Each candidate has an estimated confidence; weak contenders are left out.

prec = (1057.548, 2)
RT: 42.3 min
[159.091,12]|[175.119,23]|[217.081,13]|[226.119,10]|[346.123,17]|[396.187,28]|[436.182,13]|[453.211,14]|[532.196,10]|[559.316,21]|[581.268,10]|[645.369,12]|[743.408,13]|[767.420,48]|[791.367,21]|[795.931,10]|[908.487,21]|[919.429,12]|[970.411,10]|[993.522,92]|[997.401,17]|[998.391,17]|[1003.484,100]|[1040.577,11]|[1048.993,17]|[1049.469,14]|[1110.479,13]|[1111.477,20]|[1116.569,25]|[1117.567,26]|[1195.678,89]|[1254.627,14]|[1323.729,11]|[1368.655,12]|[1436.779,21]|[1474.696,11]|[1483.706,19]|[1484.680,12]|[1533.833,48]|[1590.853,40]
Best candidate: GAP[Oxidation]GPQGPP[Oxidation]GAP[Oxidation]GPLGIAGLTGAR
Certainty: 35%
Peaks accounted for: 175.119 = y1 | 226.119 = int. PQ | 396.187 = b5 | 453.211 = int. P[Oxidation]GPQG | 581.268 = b7 | 645.369 = y7 | 767.420 = y17(2+) | 791.367 = b9 | 795.931 = y18(2+) | 908.487 = y20(2+) | 919.429 = b11 | 993.522 = y22(2+) | 1195.678 = y13 | 1323.729 = y15 | 1436.779 = y16 | 1533.833 = y17 | 1590.853 = y18

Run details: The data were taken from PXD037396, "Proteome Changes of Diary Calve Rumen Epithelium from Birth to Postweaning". Sample species: Bos taurus. Recorded for this sample: strain: Holstein; material: rumen epithelium. The protein sample was treated with trypsin for digestion. Instrument: Q Exactive HF; fragmentation: HCD.